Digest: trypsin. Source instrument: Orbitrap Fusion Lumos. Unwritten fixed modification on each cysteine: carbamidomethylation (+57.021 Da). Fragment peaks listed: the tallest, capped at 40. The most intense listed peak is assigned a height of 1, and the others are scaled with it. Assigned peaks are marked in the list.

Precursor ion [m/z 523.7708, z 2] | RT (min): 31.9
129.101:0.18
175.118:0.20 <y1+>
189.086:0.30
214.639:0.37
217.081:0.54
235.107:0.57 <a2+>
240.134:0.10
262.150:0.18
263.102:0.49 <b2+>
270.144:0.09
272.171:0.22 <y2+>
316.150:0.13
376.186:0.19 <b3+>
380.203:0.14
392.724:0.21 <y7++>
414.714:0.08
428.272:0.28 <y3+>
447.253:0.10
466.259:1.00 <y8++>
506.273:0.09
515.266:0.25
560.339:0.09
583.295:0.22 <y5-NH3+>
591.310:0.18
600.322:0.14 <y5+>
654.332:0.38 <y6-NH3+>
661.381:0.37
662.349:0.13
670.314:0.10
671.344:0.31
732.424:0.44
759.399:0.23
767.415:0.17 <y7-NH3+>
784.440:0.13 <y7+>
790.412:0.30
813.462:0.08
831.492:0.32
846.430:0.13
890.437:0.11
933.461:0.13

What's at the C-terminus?
Arginine, R.

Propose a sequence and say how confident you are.
- DFLAGDRPR: 0.99